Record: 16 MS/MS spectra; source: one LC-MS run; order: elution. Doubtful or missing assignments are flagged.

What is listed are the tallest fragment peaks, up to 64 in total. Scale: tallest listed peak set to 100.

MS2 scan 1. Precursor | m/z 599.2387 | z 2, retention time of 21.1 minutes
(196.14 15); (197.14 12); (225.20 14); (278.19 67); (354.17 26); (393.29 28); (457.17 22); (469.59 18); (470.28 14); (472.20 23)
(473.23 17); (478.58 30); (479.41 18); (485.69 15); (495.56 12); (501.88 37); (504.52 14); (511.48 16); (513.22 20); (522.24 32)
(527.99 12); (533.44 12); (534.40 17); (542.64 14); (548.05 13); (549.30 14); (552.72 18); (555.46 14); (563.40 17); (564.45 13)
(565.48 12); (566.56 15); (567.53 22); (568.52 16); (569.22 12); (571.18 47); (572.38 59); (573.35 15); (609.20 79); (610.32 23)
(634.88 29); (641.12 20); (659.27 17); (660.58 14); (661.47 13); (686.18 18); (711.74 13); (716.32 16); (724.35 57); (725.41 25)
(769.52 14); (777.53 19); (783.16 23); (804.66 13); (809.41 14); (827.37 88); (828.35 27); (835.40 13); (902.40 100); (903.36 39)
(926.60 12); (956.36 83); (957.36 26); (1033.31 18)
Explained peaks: 278.19 -> y2 +MK | 393.29 -> y3 +D | 522.24 -> y4 +E | 609.20 -> y5 +S | 724.35 -> y6 +D | 827.37 -> y7 +C | 956.36 -> y8 +E | 225.20 -> b2-NH3 | 354.17 -> b3-NH3 | 457.17 -> b4-NH3 | 571.18 -> b5-H2O | 659.27 -> b6-NH3 | 902.40 -> b8-H2O | 1033.31 -> b9-H2O | 610.32 -> y5 13C | 725.41 -> y6 13C | 828.35 -> y7 13C | 903.36 -> b8-H2O 13C | 957.36 -> y8 13C
Rank 1: QIECDSEDMK 0.90

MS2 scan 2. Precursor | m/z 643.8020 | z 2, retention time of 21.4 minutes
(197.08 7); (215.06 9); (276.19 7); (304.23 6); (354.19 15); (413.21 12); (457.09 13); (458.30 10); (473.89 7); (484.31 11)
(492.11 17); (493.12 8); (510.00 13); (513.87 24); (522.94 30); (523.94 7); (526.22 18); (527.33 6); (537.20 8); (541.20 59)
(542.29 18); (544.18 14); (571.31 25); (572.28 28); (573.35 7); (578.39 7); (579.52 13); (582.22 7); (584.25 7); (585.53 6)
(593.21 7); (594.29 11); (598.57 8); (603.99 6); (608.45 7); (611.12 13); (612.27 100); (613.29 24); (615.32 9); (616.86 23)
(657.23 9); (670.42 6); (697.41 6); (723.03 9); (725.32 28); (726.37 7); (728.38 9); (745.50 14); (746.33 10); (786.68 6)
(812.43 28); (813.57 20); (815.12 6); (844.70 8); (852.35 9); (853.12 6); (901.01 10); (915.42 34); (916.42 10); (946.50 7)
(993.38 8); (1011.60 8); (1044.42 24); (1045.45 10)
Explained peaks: 276.19 -> y2 +EK | 413.21 -> y3 +H | 484.31 -> y4 +A | 541.20 -> y5 +G | 612.27 -> y6 +A | 725.32 -> y7 +I | 812.43 -> y8 +S | 915.42 -> y9 +C | 1044.42 -> y10 +E | 522.94 -> y10^2 | 579.52 -> y11^2 +I | 594.29 -> y6-H2O | 354.19 -> b3-H2O | 457.09 -> b4-H2O | 544.18 -> b5-H2O | 657.23 -> b6-H2O | 728.38 -> b7-H2O | 993.38 -> b10-H2O | 215.06 -> a2 | 542.29 -> y5 13C | 613.29 -> y6 13C | 726.37 -> y7 13C | 916.42 -> y9 13C | 1045.45 -> y10 13C
Rank 1: EIECSIAGAHEK 0.90

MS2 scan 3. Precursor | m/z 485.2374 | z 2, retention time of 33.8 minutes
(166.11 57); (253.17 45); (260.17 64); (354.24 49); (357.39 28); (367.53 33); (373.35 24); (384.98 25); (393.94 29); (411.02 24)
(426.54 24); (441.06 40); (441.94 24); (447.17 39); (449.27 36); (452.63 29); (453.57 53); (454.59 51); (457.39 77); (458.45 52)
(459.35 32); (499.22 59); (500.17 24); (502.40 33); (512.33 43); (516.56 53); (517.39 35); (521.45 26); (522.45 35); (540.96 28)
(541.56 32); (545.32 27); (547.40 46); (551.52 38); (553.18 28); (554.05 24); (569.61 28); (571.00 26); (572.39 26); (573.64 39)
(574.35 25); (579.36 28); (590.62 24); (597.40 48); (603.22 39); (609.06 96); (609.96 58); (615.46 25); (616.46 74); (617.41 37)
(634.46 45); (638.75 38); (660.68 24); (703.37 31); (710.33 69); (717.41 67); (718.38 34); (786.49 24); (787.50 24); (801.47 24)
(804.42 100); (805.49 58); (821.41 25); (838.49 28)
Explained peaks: 166.11 -> y1 +F | 253.17 -> y2 +S | 354.24 -> y3 +T | 597.40 -> y5 +NE | 710.33 -> y6 +L | 838.49 -> y7 +K | 260.17 -> b2 +MK | 373.35 -> b3 +L | 616.46 -> b5 +NE | 717.41 -> b6 +T | 804.42 -> b7 +S | 821.41 -> y7-NH3 | 786.49 -> b7-H2O | 787.50 -> b7-NH3 | 617.41 -> b5 13C | 718.38 -> b6 13C | 805.49 -> b7 13C
Rank 1: MKLNETSF 0.99
Calculated mass: 968.4637 Da

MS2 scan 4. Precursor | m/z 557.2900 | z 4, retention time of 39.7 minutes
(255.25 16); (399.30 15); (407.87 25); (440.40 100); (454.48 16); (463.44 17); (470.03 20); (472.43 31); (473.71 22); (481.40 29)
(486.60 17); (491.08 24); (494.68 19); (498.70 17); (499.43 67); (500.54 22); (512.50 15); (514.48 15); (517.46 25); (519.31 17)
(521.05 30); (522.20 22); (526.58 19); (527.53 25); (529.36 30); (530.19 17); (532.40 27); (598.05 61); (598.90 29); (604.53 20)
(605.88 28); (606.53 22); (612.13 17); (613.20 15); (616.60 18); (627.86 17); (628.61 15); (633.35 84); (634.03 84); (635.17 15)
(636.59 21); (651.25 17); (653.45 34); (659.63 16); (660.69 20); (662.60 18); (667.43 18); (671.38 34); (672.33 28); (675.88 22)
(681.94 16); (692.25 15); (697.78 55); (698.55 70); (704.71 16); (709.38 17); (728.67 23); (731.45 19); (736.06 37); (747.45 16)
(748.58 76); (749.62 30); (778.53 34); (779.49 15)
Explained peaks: 634.03 -> y5 | 499.43 -> y13^3 | 731.45 -> y6 or b6 | 748.58 -> y13^2 or b13^2 | 635.17 -> y5 13C
Rank 1: EFLDILVVFM[Oxidation]KGSPEDKSR 0.45; other 0.55

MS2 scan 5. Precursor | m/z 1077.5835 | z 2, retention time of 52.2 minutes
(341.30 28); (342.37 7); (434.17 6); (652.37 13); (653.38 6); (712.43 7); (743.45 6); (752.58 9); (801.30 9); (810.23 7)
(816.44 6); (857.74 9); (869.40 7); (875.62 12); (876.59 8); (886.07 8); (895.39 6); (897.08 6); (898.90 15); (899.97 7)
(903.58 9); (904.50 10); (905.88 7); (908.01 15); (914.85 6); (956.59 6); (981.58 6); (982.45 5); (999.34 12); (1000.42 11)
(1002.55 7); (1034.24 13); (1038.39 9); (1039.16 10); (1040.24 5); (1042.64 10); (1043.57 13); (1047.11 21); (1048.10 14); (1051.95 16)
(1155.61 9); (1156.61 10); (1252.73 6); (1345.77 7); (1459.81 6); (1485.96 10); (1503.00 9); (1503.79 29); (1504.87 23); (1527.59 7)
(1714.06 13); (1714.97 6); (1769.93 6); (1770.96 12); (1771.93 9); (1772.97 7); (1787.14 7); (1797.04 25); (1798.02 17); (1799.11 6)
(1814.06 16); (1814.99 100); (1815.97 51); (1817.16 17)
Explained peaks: 341.30 -> y3 +PPK | 652.37 -> y6 +PLT | 903.58 -> b8 | 1503.00 -> b15 | 1814.06 -> b18 +PLT | 1787.14 -> y18-NH3 | 434.17 -> b4-H2O | 1156.61 -> b11-H2O | 1797.04 -> b18-NH3 | 875.62 -> a8 | 653.38 -> y6 13C | 1798.02 -> b18-NH3 13C
Rank 1: RPPTPAPWPSSGLGTPLTPPK 0.90
Calculated mass: 2153.1633 Da

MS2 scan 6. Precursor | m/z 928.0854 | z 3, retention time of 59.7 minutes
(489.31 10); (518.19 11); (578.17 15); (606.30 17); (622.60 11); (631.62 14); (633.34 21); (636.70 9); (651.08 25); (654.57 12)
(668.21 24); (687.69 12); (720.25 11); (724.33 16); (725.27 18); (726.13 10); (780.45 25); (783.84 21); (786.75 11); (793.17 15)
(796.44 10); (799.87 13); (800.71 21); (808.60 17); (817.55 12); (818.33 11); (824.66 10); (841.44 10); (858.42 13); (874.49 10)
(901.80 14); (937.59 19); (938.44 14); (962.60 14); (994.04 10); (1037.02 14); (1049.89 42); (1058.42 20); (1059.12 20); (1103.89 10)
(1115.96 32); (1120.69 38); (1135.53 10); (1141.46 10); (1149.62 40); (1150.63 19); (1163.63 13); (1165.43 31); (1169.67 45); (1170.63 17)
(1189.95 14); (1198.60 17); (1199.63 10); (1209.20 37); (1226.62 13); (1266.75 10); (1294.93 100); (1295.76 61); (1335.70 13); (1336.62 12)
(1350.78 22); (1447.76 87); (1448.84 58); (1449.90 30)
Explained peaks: 937.59 -> y9 | 1149.62 -> y11 +PD | 1350.78 -> y13 +SN | 1447.76 -> y14 +P | 724.33 -> y14^2 | 994.04 -> y18^2 | 1115.96 -> y20^2 +DQ | 1165.43 -> y21^2 +V | 1294.93 -> y24^2 +GDS | 668.21 -> b7 | 796.44 -> b8 +Q | 1198.60 -> b11 +LCW | 1335.70 -> b12 +H | 817.55 -> b15^2 +PSN | 793.17 -> y15^2 or b22^3 | 938.44 -> y9 13C | 1150.63 -> y11 13C | 1199.63 -> b11 13C | 1336.62 -> b12 13C | 1448.84 -> y14 13C
Rank 1: GHGDSVDQLCWHPSNPDLFVTASGDK 0.90

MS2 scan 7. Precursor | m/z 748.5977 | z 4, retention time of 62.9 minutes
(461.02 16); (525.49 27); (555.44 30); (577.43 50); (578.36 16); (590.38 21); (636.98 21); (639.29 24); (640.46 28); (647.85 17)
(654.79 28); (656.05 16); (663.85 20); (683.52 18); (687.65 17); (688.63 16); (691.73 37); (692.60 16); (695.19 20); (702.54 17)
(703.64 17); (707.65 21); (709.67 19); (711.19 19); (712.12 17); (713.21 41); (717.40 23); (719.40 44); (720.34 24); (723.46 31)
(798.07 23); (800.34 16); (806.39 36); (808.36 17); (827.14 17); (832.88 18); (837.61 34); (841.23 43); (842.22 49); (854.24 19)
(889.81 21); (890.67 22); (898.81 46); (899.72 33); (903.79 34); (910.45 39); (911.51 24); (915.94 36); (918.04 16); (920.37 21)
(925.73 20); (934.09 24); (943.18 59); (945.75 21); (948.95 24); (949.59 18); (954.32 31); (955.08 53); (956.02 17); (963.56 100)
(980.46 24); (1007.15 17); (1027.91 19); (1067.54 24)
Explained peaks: 577.43 -> y5 | 980.46 -> y9 | 691.73 -> y12^2 +SWK | 898.81 -> y15^2 +NWN | 723.46 -> b6 | 837.61 -> b7 +N | 1067.54 -> b9 +TE | 656.05 -> b11^2 +EN | 719.40 -> y18^3 or y7-H2O | 578.36 -> y5 13C
Rank 1: MVEHILNTEENWNSWKNEGCPSFVK 0.90

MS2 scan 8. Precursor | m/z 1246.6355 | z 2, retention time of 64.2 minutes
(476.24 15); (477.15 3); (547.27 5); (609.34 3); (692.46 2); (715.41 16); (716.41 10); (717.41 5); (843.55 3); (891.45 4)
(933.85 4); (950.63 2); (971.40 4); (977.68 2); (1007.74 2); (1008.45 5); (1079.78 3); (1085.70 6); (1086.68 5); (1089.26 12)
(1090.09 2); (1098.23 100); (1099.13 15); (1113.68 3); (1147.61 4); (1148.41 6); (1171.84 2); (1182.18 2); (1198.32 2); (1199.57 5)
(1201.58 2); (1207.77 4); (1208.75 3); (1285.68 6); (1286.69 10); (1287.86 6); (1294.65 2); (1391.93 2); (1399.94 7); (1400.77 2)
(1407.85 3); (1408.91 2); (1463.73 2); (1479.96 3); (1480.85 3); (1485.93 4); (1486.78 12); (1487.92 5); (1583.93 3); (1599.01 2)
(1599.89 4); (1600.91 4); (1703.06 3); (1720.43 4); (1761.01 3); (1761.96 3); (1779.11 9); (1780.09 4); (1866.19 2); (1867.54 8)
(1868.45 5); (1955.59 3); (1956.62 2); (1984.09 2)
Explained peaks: 476.24 -> y4 | 547.27 -> y5 +A | 715.41 -> y7 +PA | 843.55 -> y8 +Q | 971.40 -> y9 +Q | 1085.70 -> y10 +N | 1285.68 -> y12 +SL | 1485.93 -> y14 +SL | 1599.01 -> y15 +L | 1007.74 -> b11 | 1207.77 -> b13 +SL | 1294.65 -> b14 +S | 1407.85 -> b15 +L | 609.34 -> b7-H2O | 1761.01 -> b18-NH3 | 477.15 -> y4 13C | 1086.68 -> y10 13C | 1208.75 -> b13 13C | 1408.91 -> b15 13C | 1761.96 -> b18-NH3 13C
Rank 1: AQVPGSSPGLLSLSLNQQPAAPECK 0.90

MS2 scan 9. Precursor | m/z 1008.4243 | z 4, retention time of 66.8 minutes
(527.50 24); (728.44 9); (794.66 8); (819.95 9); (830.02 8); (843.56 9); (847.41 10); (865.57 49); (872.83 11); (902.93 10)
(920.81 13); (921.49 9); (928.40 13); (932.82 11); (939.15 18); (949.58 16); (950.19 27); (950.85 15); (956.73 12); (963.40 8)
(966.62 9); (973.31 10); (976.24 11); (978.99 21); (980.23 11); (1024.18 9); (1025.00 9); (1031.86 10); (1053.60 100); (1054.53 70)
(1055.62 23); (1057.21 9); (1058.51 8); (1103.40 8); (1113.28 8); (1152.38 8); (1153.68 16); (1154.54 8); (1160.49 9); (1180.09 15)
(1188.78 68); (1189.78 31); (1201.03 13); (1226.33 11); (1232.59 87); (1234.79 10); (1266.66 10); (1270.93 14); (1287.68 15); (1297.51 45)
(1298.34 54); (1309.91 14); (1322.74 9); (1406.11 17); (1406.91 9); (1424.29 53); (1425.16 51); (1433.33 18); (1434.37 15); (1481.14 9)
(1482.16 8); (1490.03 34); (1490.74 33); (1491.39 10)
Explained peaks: 728.44 -> y5 | 843.56 -> y6 +D | 1053.60 -> y8 +PI | 527.50 -> y8^2 | 928.40 -> y16^2 | 966.62 -> b17^2 | 1024.18 -> b18^2 +D | 1188.78 -> b21^2 +EEA | 1287.68 -> b23^2 +PT | 1433.33 -> b26^2 +TCS | 1490.03 -> b27^2 +I | 1424.29 -> b26-H2O^2 | 1054.53 -> y8 13C
Rank 1: HTEDREEGMDVEEGEMGDEEAPTTCSIPIDYNLYR 0.90

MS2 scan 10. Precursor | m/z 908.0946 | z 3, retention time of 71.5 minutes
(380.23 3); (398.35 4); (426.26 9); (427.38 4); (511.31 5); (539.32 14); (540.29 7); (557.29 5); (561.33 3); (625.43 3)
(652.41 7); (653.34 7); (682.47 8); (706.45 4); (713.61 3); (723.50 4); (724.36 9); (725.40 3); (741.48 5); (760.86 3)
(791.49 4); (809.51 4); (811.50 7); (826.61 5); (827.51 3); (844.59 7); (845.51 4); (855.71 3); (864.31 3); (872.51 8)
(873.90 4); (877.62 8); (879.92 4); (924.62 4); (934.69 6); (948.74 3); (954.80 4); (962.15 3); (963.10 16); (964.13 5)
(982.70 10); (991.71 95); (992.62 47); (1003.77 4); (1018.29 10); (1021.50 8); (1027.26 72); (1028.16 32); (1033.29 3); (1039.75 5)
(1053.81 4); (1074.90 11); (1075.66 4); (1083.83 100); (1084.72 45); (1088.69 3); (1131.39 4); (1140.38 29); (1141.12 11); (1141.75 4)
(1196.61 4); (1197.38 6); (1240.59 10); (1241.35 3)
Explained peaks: 682.47 -> y6 | 811.50 -> y7 +E | 924.62 -> y8 +L | 963.10 -> y17^2 | 991.71 -> y18^2 +G | 1027.26 -> y19^2 +A | 1083.83 -> y20^2 +L | 1140.38 -> y21^2 +I | 1196.61 -> y22^2 +L | 1240.59 -> y23^2 +S | 557.29 -> b5 | 741.48 -> b7 +LA | 982.70 -> y18-H2O^2 | 426.26 -> b4-H2O | 539.32 -> b5-H2O | 652.41 -> b6-H2O | 723.50 -> b7-H2O | 724.36 -> b7-NH3 | 1018.29 -> y19-H2O^2 or y19-NH3^2 | 1074.90 -> y20-H2O^2 or y20-NH3^2 | 427.38 -> b4-H2O 13C | 725.40 -> b7-NH3 13C
Rank 1: ENSLILAGGDCQLHTMDLETGTFTR 0.90

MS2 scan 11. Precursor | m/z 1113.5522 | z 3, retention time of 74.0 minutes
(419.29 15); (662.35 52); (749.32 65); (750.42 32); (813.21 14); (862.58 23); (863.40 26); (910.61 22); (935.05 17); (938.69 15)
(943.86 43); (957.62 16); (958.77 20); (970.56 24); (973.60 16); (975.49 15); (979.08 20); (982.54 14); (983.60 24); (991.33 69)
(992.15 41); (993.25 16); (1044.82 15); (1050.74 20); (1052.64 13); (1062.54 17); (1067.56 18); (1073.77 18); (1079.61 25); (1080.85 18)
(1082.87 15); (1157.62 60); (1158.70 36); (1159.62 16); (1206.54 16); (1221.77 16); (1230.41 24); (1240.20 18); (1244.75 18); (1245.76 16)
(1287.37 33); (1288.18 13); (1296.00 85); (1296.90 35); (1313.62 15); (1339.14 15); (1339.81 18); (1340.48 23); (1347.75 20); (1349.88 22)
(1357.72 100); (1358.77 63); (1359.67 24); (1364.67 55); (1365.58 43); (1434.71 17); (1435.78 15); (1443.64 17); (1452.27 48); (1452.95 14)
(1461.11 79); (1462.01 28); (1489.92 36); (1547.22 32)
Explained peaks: 419.29 -> y4 | 662.35 -> y6 +GW | 749.32 -> y7 +S | 862.58 -> y8 +I | 975.49 -> y9 +L | 1206.54 -> y11 +QC | 1364.67 -> y13 +GT | 991.33 -> y20^2 | 970.56 -> y29^3 | 1157.62 -> b12 | 1244.75 -> b13 +S | 1357.72 -> b14 +L | 1296.00 -> b27^2 | 1339.14 -> b28^2 +S | 1461.11 -> b30^2 +GW | 982.54 -> y20-H2O^2 | 979.08 -> b21-H2O^2 | 750.42 -> y7 13C | 1158.70 -> b12 13C | 1245.76 -> b13 13C | 1358.77 -> b14 13C | 1365.58 -> y13 13C
Rank 1: SAASLNSRVASISLPTSCASAGTQCLISGWGNTK 0.90

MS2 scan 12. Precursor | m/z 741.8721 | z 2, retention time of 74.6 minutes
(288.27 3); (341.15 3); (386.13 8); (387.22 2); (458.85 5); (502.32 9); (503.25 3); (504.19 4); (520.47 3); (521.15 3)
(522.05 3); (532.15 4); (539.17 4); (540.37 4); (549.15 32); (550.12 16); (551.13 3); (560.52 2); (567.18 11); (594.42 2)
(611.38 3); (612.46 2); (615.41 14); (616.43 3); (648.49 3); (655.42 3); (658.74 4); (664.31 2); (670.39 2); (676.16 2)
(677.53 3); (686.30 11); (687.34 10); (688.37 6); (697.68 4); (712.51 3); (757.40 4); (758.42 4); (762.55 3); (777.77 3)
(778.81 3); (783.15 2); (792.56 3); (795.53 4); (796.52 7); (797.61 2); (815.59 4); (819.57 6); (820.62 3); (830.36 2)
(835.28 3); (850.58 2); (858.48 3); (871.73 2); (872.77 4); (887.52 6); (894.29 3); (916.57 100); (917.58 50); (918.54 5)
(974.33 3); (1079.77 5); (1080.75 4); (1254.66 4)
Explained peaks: 288.27 -> y2 +LR | 502.32 -> y4 +TI | 615.41 -> y5 +L | 762.55 -> y6 +F | 819.57 -> y7 +G | 916.57 -> y8 +P | 540.37 -> y9^2 +Y | 567.18 -> b5 | 664.31 -> b6 +P | 386.13 -> b4-H2O | 549.15 -> b5-H2O | 539.17 -> a5 | 503.25 -> y4 13C | 616.43 -> y5 13C | 820.62 -> y7 13C | 917.58 -> y8 13C
Rank 1: ECGNYPGFLTILR 0.90

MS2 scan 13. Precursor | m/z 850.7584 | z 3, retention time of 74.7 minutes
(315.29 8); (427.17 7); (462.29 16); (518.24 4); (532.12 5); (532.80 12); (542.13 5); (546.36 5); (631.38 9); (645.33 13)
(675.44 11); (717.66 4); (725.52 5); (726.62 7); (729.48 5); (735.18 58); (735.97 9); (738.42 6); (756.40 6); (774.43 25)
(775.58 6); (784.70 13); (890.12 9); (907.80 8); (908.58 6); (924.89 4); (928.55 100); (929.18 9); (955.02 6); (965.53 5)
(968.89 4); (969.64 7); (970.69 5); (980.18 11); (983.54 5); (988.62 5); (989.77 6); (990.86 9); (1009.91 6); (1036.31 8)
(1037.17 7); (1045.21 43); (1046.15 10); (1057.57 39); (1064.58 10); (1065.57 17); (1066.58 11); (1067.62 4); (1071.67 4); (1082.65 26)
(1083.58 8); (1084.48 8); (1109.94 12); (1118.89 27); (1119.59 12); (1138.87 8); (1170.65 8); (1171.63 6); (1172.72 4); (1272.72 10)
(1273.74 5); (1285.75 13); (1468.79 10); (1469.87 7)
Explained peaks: 315.29 -> y3 +PAK | 462.29 -> y4 +F | 738.42 -> y6 +YL | 969.64 -> y8 +CQ | 1272.72 -> y11 +TSD | 1468.79 -> y13 +PV | 735.18 -> y13^2 | 784.70 -> y14^2 +V | 983.54 -> b9 | 1082.65 -> b10 +V | 988.62 -> b18^2 | 1045.21 -> b19^2 +L | 1118.89 -> b20^2 +F | 929.18 -> y17-H2O^2 | 965.53 -> b9-H2O | 1064.58 -> b10-H2O | 1065.57 -> b10-NH3 | 970.69 -> y8 13C | 1066.58 -> b10-NH3 13C | 1083.58 -> b10 13C | 1273.74 -> y11 13C | 1469.87 -> y13 13C
Rank 1: QFASLEHGIVPVTSDCQYLFPAK 0.90

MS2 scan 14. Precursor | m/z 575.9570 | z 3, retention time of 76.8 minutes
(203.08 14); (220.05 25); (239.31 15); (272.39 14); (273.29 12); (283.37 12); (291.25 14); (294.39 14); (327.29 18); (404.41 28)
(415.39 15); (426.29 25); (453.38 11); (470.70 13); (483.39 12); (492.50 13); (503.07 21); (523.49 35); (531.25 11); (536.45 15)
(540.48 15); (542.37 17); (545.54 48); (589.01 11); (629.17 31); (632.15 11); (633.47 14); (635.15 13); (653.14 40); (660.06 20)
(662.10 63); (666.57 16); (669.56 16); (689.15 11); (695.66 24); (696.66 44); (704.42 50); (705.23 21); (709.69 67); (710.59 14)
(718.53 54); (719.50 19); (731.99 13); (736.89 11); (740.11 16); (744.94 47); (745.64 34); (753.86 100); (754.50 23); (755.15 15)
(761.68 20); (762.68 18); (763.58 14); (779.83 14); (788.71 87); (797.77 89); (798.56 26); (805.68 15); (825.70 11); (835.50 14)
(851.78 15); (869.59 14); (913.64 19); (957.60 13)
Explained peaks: 220.05 -> y2 +SN | 291.25 -> y3 +A | 404.41 -> y4 +I | 633.47 -> y6 +QT | 761.68 -> y7 +K | 531.25 -> y9^2 +WI | 666.57 -> b6 | 483.39 -> b8^2 +WI | 662.10 -> b11^2 +KQT | 718.53 -> b12^2 +I | 797.77 -> b14^2 +AS | 653.14 -> b11-H2O^2 | 709.69 -> b12-H2O^2 | 788.71 -> b14-H2O^2
Rank 1: VCNYVSWIKQTIASN 0.90

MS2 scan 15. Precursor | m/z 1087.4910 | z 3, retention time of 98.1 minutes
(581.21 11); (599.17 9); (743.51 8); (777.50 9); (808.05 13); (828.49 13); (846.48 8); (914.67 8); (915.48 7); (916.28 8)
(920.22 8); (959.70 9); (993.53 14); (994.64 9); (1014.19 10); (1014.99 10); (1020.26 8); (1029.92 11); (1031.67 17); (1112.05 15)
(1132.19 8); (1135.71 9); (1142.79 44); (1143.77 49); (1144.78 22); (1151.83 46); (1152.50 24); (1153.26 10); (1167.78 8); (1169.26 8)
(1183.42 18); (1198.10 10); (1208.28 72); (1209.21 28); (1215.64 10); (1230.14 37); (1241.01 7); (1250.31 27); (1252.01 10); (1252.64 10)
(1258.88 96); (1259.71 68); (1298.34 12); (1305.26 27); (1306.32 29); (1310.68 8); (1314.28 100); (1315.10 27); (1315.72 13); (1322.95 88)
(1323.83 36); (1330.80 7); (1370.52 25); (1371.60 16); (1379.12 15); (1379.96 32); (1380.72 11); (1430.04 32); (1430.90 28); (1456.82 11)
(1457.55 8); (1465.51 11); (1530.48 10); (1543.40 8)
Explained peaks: 777.50 -> y6 | 993.53 -> y8 +SE | 1370.52 -> y11 +YDV | 743.51 -> y12^2 +D | 808.05 -> y13^2 +E | 1029.92 -> y17^2 | 1151.83 -> y19^2 +QD | 1208.28 -> y20^2 +I | 1258.88 -> y21^2 +T | 1322.95 -> y22^2 +Q | 1379.12 -> y23^2 +L | 1430.04 -> y24^2 +T | 1465.51 -> y25^2 +A | 1020.26 -> y26^3 +E | 846.48 -> b8 | 959.70 -> b9 +I | 828.49 -> b8-H2O | 1169.26 -> b21-H2O^2 | 994.64 -> y8 13C | 1371.60 -> y11 13C
Rank 1: TTEATLQTIQDMVTIEDYDVSECFQHSR 0.90

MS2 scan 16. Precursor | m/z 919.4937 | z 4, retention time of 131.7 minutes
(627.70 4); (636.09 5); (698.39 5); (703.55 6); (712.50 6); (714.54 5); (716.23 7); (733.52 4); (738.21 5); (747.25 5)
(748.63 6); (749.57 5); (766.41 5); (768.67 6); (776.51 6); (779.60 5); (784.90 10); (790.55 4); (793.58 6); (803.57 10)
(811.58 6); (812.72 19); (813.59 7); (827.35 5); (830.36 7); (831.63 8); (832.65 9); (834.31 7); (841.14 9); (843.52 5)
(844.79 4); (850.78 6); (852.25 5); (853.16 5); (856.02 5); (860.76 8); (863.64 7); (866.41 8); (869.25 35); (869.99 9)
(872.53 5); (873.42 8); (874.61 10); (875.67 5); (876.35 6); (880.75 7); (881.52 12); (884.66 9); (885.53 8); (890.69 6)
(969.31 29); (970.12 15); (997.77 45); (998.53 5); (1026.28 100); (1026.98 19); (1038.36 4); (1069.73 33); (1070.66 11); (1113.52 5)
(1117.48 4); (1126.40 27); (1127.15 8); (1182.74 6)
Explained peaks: 997.77 -> y19^2 | 841.14 -> b15^2 | 1069.73 -> b20^2 | 1126.40 -> b21^2 or y22^2
Rank 1: KDNTGYDLKQLFIGSEGTLGIITTVSILCPPKPR 0.60; other 0.40

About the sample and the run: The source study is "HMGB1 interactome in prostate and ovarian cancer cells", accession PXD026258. Source organism: Homo sapiens. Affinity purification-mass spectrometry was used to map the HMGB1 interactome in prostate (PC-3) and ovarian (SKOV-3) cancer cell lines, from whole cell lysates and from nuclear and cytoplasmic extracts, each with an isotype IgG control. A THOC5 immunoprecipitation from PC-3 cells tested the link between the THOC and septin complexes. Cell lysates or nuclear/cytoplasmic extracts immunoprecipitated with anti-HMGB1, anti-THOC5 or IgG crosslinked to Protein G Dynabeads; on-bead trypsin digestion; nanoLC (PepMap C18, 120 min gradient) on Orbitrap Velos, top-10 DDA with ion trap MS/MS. Recorded for this sample: strain: PC-3; material: cancer cells; treatment: anti-THOC5 immunoprecipitation. Proteins were subjected to digestion with trypsin. The measurements used LTQ Orbitrap Velos as the mass spectrometer and CID for fragmentation. Fragment tolerance: 0.5 m/z.